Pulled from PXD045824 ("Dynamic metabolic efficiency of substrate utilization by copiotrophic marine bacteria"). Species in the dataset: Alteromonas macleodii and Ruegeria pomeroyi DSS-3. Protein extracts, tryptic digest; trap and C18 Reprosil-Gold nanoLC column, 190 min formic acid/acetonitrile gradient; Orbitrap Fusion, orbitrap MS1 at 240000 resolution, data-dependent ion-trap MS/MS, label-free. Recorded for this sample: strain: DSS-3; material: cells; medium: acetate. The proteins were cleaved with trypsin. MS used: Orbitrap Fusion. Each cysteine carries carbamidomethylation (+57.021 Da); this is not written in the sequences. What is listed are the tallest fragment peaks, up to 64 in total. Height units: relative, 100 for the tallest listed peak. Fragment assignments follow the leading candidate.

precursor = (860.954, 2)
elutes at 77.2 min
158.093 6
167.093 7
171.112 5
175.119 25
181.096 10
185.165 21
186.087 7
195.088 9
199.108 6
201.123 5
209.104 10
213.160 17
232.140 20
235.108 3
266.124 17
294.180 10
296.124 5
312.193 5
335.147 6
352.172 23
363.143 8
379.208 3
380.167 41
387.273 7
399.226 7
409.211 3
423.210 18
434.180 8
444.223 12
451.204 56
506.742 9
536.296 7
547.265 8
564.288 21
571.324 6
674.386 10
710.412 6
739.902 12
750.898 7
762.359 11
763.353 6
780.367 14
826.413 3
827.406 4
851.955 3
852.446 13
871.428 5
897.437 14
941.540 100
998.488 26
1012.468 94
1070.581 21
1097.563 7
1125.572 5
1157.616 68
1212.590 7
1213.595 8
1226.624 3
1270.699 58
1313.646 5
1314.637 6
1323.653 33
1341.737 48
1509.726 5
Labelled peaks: 175.119 y1+, 387.273 y3+, 674.386 y6+, 941.540 y9+, 1070.581 y10+, 1157.616 y11+, 1270.699 y12+, 1341.737 y13+, 739.902 y14++, 186.087 b2+, 380.167 b4+, 451.204 b5+, 564.288 b6+, 780.367 b8+, 363.143 b4-NH3+, 434.180 b5-NH3+, 547.265 b6-NH3+, 762.359 b8-H2O+, 158.093 a2+, 352.172 a4+, 423.210 a5+, 536.296 a6+, 852.446 p-NH3++, 167.093 GH-CO internal, 171.112 GI internal, 195.088 GH internal, 201.123 LS internal, 209.104 HA internal, 266.124 AGH internal, 379.208 GHAL internal
Candidate sequences:
1. NAGHALSEPGISAELVR	secure
Mods: none; Chemical formula: C73H121N23O25; Calculated monoisotopic mass: 1719.8904 Da; Residues whose order the peaks leave open: N1-A2, P9-I11, S12-E14, L15-V16
Further peaks fit a co-eluting peptide: LVADPTLPGGEVEPDGR, charge 2, m/z 861.44; its peaks: 213.160 b2+, 232.140 y2+, 399.226 b4+, 444.223 y4+, 710.412 b7+, 1012.468 y10+, 1323.653 y13+, 1509.726 y15+